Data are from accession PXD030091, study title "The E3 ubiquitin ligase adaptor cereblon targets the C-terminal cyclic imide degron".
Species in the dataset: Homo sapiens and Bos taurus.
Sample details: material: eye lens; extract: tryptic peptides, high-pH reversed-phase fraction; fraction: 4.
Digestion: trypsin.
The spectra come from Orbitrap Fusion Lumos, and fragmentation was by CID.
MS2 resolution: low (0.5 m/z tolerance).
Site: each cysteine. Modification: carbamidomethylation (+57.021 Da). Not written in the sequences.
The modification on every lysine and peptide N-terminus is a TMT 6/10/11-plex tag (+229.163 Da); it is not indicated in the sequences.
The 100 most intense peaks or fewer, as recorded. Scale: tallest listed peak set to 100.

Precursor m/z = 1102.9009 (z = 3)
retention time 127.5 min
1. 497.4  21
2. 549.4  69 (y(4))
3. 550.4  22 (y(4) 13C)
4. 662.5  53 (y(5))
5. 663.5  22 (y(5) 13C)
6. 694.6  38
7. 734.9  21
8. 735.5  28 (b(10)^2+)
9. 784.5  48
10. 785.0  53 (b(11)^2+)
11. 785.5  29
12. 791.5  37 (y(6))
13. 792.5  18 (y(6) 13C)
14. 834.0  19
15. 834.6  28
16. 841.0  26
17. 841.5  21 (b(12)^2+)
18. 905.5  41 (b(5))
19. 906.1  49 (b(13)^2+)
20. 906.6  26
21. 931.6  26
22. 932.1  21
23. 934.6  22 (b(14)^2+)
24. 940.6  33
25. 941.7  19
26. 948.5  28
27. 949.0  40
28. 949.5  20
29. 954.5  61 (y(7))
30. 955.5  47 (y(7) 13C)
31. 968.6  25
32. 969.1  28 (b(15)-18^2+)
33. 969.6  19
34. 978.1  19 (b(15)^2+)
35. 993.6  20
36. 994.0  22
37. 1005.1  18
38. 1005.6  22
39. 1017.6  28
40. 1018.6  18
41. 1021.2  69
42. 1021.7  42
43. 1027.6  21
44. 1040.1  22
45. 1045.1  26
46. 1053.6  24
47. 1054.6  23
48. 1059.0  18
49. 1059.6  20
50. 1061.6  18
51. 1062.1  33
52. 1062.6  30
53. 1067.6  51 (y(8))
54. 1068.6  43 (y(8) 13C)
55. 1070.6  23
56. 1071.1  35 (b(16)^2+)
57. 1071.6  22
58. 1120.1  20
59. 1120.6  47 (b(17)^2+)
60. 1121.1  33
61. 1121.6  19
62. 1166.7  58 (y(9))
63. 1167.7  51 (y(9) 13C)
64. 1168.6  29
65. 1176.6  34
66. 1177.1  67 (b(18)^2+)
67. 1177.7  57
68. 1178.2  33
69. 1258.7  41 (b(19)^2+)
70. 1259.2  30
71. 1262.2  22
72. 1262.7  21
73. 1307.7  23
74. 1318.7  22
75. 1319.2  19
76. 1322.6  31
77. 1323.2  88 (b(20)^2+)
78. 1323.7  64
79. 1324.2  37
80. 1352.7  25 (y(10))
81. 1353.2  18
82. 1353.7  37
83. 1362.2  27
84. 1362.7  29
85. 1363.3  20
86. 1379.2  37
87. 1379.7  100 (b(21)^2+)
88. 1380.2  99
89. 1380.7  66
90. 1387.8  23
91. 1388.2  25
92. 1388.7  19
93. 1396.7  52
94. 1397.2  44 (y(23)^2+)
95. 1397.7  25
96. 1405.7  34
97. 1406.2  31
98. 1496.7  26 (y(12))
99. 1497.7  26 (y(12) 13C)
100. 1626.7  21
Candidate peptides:
1. FHFN[+0.9840]EIHSLNVLEGSWVLYELPNYR (confidence 65%)
2. FHFNEIHSLN[+0.9840]VLEGSWVLYELPNYR (confidence 15%)
From protein: Gamma-crystallin D (CRYGD, P08209); Taxon: Bos taurus; Observed mass: 3305.681 Da